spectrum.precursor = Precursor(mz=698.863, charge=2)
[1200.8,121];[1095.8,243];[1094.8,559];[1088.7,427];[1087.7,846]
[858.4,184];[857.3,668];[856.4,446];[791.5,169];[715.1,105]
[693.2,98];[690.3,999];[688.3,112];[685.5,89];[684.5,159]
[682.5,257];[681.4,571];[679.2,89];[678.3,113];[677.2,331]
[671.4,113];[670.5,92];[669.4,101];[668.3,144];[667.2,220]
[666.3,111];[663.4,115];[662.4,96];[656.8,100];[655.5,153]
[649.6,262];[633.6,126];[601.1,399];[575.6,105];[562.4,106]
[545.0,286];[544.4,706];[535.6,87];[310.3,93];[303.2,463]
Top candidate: VPLPAQTQGSDQR
Probability correct: 0.99
Formula: C58H97N19O21 | Calculated monoisotopic mass: 1395.7106 Da | Share of listed intensity explained: 43% | Backbone bonds with an ion: 6 of 12 | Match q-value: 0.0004 | Protein: Fibroblast growth factor receptor substrate 3 (Frs3, Q91WJ0) | Position in protein: 218-230 | Observed mass: 1395.711 Da | Order not shown by the fragments: P4-Q6, T7-Q8, G9-D11, Q12-R13
Annotated peaks:
[1200.8,121] [y11];[1095.8,243] [b11 isotope];[1094.8,559] [b11];[1088.7,427] [y10 isotope];[1087.7,846] [y10]
[858.4,184] [unassigned];[857.3,668] [unassigned];[856.4,446] [unassigned];[791.5,169] [y7];[715.1,105] [unassigned]
[693.2,98] [unassigned];[690.3,999] [unassigned];[688.3,112] [unassigned];[685.5,89] [unassigned];[684.5,159] [unassigned]
[682.5,257] [unassigned];[681.4,571] [unassigned];[679.2,89] [unassigned];[678.3,113] [unassigned];[677.2,331] [unassigned]
[671.4,113] [unassigned];[670.5,92] [unassigned];[669.4,101] [unassigned];[668.3,144] [unassigned];[667.2,220] [unassigned]
[666.3,111] [unassigned];[663.4,115] [unassigned];[662.4,96] [unassigned];[656.8,100] [unassigned];[655.5,153] [unassigned]
[649.6,262] [y12(2+)];[633.6,126] [unassigned];[601.1,399] [y11(2+)];[575.6,105] [unassigned];[562.4,106] [y5]
[545.0,286] [unassigned];[544.4,706] [y10(2+)];[535.6,87] [y10-18(2+)];[310.3,93] [b3];[303.2,463] [y2]

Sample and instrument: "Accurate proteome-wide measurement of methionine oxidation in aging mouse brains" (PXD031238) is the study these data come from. The biological source of the sample is Mus musculus. The sample: strain: C57BL/6; material: brain cortex. The peptides come from proteins digested with trypsin. Fragment spectra were generated by CID and measured on Orbitrap Fusion Lumos. Expect fragment mass errors of up to 0.5 m/z.